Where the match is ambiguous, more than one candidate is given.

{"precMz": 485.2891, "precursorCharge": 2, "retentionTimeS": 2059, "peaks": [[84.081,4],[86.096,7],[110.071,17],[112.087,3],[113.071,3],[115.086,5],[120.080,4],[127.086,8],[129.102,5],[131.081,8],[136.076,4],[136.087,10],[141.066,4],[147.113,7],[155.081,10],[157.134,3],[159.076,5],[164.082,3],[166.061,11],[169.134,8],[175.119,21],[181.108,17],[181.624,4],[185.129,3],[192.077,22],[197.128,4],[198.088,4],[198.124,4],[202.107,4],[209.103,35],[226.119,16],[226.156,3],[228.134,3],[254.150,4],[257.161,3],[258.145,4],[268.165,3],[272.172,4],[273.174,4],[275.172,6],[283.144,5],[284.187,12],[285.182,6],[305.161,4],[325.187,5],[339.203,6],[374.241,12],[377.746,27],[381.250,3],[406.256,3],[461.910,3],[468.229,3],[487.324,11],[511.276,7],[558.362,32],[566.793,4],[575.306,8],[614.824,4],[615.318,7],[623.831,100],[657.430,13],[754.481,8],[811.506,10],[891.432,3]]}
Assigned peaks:
* 147.11 = y1 +K
* 275.17 = y2 +Q
* 374.24 = y3 +V
* 487.32 = y4 +I
* 558.36 = y5 +A
* 657.43 = y6 +V
* 754.48 = y7 +P
* 377.75 = y7^2
* 811.51 = y8 +G
* 406.26 = y8^2
* 159.08 = b2 +AS
* 129.10 = y1-H2O
* 257.16 = y2-H2O
* 258.15 = y2-NH3
* 141.07 = b2-H2O
* 198.09 = b3-H2O
* 131.08 = a2
* 254.15 = int. GPV
* 268.17 = int. PVA
* 325.19 = int. GPVA
* 381.25 = int. PVAI
* 84.08 = immonium K-NH3
* 86.10 = immonium L/I
Match: ASGPVAIVQK (99%)
Modified residues: none; Formula: C43H76N12O13; Monoisotopic mass: 968.5655 Da; Mass error: -1.9 ppm; Backbone bonds with an ion: 8 of 9; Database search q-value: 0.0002; Residues the ladder does not order: A1-S2

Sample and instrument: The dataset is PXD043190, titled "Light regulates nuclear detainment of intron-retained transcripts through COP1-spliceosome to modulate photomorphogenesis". The sample originates from Arabidopsis thaliana. Sample details: genotype: DCS3 overexpression (HA tag); treatment: immunoprecipitation bait DCS3 (HA tag). Protease for the digest: trypsin. Acquisition details: instrument Orbitrap Fusion, fragmentation HCD.